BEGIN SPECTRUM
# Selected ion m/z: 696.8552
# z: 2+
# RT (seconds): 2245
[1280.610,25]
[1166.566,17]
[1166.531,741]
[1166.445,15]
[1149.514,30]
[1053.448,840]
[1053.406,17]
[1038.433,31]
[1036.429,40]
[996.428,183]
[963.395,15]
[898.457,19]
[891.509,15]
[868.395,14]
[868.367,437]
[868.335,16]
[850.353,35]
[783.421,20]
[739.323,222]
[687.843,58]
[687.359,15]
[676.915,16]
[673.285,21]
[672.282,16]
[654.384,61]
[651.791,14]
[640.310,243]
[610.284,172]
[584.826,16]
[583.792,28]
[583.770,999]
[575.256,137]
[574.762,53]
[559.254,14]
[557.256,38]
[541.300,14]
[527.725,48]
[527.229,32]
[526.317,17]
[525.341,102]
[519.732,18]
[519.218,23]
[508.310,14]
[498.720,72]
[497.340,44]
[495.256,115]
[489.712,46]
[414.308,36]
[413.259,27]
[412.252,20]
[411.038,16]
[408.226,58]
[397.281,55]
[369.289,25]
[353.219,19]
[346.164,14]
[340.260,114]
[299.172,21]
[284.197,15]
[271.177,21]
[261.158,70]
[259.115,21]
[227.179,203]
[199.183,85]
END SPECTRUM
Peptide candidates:
1. IILGQEQ(+0.98)DSFGGK (99%)
Mods: deamidation on Q7
Calculated monoisotopic mass: 1391.6933 Da
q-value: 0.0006
Source protein: Mucosal pentraxin (MPTX, Q3T166)
Protein positions: 150-162
Order not fixed by the main ion series: G11-K13
Fragment assignments: 583.770 y11^2, 1053.448 y10, 1166.531 y11, 868.367 y8, 640.310 y12^2, 739.323 y7, 227.179 b2, 996.428 y9, 610.284 y6, 575.256 y11-NH3^2, 495.256 y5, 340.260 b3, 525.341 b5, 199.183 a2, 498.720 y9^2, 261.158 y3, 654.384 b6, 408.226 y4, 687.843 precursor-H2O^2, 397.281 b4, 574.762 y11-H2O^2, 489.712 y9-H2O^2, 1036.429 y10-NH3, 850.353 y8-H2O, 527.229 y10^2, 1149.514 y11-NH3, 369.289 a4, 299.172 internal LGQ, 783.421 b7, 898.457 b8, 284.197 internal ILG, 508.310 b5-NH3

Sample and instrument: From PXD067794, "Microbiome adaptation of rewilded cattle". Sample species: Bos taurus. Sample conditions: material: feces; setting: rewilded free-ranging herd, forest and coastal foraging; extract: microbial cell protein, in-gel tryptic digest. Enzyme used for proteolysis: trypsin. Source instrument: timsTOF Pro.